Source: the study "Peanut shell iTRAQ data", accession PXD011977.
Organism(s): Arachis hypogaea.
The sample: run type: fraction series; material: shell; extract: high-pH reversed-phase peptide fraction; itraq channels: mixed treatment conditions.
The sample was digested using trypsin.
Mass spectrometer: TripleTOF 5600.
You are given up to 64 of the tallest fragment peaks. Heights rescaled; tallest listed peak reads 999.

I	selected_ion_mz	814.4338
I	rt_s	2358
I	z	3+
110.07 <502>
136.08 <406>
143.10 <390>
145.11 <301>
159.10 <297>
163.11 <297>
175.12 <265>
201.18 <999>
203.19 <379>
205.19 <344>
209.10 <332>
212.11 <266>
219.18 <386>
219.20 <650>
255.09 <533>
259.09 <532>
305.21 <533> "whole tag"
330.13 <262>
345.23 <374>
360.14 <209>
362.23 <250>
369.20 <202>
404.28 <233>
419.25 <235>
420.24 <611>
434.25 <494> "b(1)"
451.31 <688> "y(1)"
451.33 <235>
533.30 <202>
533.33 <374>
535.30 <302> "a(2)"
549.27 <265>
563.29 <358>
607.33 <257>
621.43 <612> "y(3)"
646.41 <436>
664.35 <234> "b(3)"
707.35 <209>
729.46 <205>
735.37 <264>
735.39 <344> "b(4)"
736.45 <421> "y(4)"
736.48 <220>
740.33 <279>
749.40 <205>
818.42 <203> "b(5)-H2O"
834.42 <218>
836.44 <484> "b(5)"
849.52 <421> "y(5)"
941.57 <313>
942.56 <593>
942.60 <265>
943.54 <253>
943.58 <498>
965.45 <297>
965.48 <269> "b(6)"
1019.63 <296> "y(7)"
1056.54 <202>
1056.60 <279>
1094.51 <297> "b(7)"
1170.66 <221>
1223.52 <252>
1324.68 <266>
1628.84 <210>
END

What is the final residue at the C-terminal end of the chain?
Lysine (K).

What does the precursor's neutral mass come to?
2440.280 Da, which is the difference m/z − 1.00728 multiplied by 3.

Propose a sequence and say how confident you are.
(+304.21)-EETATEEEAQGIIDGLK(+304.21) (0.99)